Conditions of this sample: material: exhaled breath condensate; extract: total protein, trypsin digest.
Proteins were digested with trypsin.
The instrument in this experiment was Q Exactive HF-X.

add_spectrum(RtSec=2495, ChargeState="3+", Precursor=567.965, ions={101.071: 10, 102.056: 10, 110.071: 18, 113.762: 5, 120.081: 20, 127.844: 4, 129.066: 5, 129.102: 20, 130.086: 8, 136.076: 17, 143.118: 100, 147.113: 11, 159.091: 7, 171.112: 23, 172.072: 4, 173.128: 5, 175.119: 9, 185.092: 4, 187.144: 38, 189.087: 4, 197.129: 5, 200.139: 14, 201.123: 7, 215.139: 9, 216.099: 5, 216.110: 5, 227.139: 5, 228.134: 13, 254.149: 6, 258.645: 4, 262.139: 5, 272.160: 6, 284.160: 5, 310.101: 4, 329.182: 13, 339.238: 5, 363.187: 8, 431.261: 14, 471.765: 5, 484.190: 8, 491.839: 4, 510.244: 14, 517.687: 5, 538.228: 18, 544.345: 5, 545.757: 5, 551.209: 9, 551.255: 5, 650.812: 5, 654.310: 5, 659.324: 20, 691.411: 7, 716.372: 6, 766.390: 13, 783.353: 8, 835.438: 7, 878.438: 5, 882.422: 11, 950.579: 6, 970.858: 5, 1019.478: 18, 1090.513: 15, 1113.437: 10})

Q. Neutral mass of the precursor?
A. 1700.873 Da, from (m/z − 1.00728) × 3.

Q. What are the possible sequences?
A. GITINIAHVEYQTDK
ID confidence: 99%

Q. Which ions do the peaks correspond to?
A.
101.071: immonium Q
102.056: immonium E
110.071: immonium H
129.102: y1-H2O
130.086: y1-NH3
136.076: immonium Y
143.118: a2
147.113: y1
171.112: b2
187.144: int. IT-CO
197.129: int. IT-H2O
200.139: int. IN-CO
215.139: int. IT
228.134: int. IN
254.149: b3-H2O
262.139: y2
272.160: b3
329.182: int. TIN
363.187: y3
510.244: y8++
545.757: y9++
650.812: y11-NH3++
654.310: y5
659.324: y11++
766.390: y13++
783.353: y6
882.422: y7
1019.478: y8
1090.513: y9

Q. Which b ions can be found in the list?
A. b2 and b3.

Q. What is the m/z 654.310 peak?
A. m/z: 654.310 | Ion: y5 | Description: the last 5 residues (YQTDK), charge 1+

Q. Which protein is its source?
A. Elongation factor Tu (tuf, P9WNN1, Mycobacterium tuberculosis), residues 62 to 76.